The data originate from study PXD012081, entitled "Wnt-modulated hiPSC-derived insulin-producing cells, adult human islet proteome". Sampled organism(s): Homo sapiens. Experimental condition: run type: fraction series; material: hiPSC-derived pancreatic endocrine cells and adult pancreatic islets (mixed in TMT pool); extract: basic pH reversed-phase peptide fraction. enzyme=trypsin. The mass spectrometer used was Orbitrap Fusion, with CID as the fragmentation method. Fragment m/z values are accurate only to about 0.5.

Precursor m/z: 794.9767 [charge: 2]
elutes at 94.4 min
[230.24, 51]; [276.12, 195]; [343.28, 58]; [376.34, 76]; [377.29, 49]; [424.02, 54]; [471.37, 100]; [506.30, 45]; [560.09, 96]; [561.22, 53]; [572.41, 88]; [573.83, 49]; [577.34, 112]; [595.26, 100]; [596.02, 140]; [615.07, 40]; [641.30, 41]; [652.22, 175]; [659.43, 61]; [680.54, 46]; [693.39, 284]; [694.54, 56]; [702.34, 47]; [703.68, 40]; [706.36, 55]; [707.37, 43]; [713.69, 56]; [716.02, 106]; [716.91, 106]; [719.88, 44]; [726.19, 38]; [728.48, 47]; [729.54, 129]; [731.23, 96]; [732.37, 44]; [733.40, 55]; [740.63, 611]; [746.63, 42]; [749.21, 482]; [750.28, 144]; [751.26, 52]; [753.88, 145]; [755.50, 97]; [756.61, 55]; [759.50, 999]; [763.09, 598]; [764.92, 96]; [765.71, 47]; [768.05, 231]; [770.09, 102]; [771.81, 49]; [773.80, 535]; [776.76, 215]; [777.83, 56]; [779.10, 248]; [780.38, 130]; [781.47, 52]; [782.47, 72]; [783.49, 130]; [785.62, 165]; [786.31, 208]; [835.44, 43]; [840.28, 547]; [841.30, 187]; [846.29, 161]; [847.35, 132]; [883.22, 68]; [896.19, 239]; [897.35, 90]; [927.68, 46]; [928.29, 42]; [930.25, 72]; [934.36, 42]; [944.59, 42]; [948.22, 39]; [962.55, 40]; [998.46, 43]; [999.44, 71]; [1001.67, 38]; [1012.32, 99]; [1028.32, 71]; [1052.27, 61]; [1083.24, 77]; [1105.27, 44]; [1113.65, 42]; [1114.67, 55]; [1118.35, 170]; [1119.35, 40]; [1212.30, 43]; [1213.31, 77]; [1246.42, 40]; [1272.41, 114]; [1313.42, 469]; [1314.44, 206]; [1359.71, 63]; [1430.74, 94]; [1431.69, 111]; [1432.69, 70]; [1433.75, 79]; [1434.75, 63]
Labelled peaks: 376.34 -> y1 +K[+229.1629], 572.41 -> y3 +PV, 659.43 -> y4 +S, 560.09 -> y8++, 343.28 -> b1 +[+229.1629]-I, 471.37 -> b2 +Q, 1114.67 -> b8, 999.44 -> b7-H2O, 786.31 -> p-H2O++
Match: [+229.1629]-IQPSFQSPVK[+229.1629] [high, 90%]
Molecular formula: C68[13C]8H123N15[15N]2O19
Mass error: -0.1 ppm
Matched intensity: 7%
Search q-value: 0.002
Protein match: PX domain-containing protein 1 (PXDC1, Q5TGL8)
Residues: 144-153
Species: Homo sapiens
Neutral mass: 1587.939 Da
Residues whose order the peaks leave open: P3-Q6